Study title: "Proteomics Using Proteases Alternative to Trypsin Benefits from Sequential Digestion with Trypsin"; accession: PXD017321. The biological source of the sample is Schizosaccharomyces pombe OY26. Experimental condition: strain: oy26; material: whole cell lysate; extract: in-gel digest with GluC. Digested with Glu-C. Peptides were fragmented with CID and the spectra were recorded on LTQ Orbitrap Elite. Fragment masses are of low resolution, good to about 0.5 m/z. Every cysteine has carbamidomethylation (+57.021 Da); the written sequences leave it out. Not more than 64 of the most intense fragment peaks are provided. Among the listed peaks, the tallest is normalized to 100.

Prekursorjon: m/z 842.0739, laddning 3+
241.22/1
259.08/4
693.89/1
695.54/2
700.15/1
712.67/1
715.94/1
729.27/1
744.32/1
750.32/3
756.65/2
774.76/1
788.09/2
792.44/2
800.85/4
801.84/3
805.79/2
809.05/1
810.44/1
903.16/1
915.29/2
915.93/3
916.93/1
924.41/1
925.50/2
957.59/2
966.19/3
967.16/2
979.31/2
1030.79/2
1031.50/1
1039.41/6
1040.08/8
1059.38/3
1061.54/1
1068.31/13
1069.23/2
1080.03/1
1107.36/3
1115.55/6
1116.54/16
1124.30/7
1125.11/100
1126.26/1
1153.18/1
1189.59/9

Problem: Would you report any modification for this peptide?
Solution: No modifications to list.

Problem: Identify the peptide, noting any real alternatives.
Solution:
1) ASCTTNCLAPLAKVINDTFGIEE: near certain, 99%

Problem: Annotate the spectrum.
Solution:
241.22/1 [n/a]
259.08/4 [y2-H2O]
693.89/1 [n/a]
695.54/2 [n/a]
700.15/1 [n/a]
712.67/1 [n/a]
715.94/1 [n/a]
729.27/1 [n/a]
744.32/1 [n/a]
750.32/3 [n/a]
756.65/2 [n/a]
774.76/1 [n/a]
788.09/2 [n/a]
792.44/2 [n/a]
800.85/4 [n/a]
801.84/3 [n/a]
805.79/2 [n/a]
809.05/1 [n/a]
810.44/1 [n/a]
903.16/1 [n/a]
915.29/2 [n/a]
915.93/3 [b17 2+]
916.93/1 [n/a]
924.41/1 [n/a]
925.50/2 [n/a]
957.59/2 [n/a]
966.19/3 [b18 2+]
967.16/2 [n/a]
979.31/2 [b9]
1030.79/2 [n/a]
1031.50/1 [n/a]
1039.41/6 [b19 2+]
1040.08/8 [n/a]
1059.38/3 [n/a]
1061.54/1 [n/a]
1068.31/13 [b20 2+]
1069.23/2 [n/a]
1080.03/1 [n/a]
1107.36/3 [n/a]
1115.55/6 [b21-H2O 2+]
1116.54/16 [b21-NH3 2+]
1124.30/7 [n/a]
1125.11/100 [n/a]
1126.26/1 [n/a]
1153.18/1 [n/a]
1189.59/9 [b11]

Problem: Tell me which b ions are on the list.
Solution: b9, b11, b17, b18, b19 and b20.

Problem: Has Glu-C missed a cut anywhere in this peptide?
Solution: 1, after E22.

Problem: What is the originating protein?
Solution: Glyceraldehyde-3-phosphate dehydrogenase 2 (gpd3, O43026), residues 150 to 172 (not unique: other genes encoding it, 1).